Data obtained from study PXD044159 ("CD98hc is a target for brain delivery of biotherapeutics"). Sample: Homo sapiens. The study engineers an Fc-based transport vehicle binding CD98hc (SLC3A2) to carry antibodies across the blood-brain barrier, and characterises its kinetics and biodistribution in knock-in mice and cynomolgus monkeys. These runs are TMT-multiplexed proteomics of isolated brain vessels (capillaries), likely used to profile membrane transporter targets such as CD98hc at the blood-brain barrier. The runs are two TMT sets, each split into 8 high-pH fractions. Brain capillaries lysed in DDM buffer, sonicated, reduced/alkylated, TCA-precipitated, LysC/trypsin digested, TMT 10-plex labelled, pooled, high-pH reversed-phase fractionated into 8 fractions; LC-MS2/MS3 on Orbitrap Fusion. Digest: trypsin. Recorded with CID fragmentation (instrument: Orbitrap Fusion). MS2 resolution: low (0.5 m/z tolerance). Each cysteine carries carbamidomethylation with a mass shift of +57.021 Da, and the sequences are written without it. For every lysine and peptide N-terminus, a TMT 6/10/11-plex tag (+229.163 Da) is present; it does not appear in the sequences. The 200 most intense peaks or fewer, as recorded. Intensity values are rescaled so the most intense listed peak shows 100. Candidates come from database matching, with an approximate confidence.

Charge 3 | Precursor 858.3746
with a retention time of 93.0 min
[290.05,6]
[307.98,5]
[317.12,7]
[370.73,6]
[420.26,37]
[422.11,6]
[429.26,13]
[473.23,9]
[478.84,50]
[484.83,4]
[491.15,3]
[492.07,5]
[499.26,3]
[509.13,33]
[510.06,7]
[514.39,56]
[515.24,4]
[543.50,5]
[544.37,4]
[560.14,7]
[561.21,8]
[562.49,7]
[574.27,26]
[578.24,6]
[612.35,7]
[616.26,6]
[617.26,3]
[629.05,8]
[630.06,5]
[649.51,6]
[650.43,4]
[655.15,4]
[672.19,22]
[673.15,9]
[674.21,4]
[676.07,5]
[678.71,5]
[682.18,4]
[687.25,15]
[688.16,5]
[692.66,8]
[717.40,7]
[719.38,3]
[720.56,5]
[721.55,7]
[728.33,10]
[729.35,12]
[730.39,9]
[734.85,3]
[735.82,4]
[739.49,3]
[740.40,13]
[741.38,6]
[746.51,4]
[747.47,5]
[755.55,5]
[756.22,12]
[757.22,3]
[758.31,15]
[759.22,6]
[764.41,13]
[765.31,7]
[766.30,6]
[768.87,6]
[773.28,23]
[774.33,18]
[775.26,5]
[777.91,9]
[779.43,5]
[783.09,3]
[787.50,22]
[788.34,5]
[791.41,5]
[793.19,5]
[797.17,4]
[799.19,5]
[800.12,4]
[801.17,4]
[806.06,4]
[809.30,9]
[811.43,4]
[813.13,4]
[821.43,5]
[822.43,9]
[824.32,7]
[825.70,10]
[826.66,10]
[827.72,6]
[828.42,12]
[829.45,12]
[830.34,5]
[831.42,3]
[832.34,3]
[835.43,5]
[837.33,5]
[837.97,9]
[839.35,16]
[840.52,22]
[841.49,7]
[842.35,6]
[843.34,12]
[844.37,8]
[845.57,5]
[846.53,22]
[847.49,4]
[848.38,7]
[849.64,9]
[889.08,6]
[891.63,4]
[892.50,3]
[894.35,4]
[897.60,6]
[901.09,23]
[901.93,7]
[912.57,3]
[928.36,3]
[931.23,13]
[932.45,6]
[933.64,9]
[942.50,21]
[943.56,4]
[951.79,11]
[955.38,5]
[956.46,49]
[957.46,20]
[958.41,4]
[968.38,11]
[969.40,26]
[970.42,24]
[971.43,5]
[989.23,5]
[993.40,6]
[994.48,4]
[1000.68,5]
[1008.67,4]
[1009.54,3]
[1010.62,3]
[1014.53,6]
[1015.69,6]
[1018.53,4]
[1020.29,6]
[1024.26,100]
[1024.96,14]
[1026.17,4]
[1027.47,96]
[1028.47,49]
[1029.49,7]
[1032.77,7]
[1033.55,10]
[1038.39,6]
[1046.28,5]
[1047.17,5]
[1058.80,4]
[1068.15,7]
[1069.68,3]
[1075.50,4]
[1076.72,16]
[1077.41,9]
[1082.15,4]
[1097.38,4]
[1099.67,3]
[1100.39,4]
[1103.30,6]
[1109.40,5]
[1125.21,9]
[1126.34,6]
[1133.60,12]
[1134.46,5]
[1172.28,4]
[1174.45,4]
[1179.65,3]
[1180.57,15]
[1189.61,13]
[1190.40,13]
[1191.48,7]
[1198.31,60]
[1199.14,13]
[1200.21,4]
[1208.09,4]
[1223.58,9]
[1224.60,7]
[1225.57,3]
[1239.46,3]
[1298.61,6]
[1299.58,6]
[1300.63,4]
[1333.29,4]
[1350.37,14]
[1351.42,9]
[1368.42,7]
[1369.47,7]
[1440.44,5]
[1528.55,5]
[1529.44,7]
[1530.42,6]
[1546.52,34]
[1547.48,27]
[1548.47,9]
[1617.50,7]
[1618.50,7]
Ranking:
1. SPCPSVVAPVCGSDASTYSNEC, probability 0.99
Modifications: only the fixed ones; Error: -2.5 ppm; Explained intensity: 46%; Taxon: Homo sapiens; Observed mass: 2572.102 Da; Order not fixed by the main ion series: P2-C3, P4-S5, P9-V10, C11-S13, A15-S16
Explained peaks: 307.98 = y2; 422.11 = y3; 509.13 = y4; 672.19 = y5; 773.28 = y6; 931.23 = y8; 1046.28 = y9; 1350.37 = y12; 1546.52 = y14; 1617.50 = y15; 317.12 = b1; 574.27 = b3; 758.31 = b5; 956.46 = b7; 478.84 = b7(2+); 1027.47 = b8; 514.39 = b8(2+); 1223.58 = b10; 764.41 = b13(2+); 901.09 = b16(2+); 1076.72 = b19(2+); 1133.60 = b20(2+); 1198.31 = b21(2+); 290.05 = y2-H2O; 491.15 = y4-H2O; 756.22 = y6-NH3; 740.40 = b5-H2O; 839.35 = b6-H2O; 942.50 = b17-H2O(2+); 1024.26 = b18-H2O(2+); 829.45 = a6; 510.06 = y4+i; 673.15 = y5+i; 741.38 = b5-H2O+i; 757.22 = y6-NH3+i; 759.22 = b5+i; 957.46 = b7+i; 1028.47 = b8+i; 1224.60 = b10+i; 1351.42 = y12+i; 1547.48 = y14+i; 1618.50 = y15+i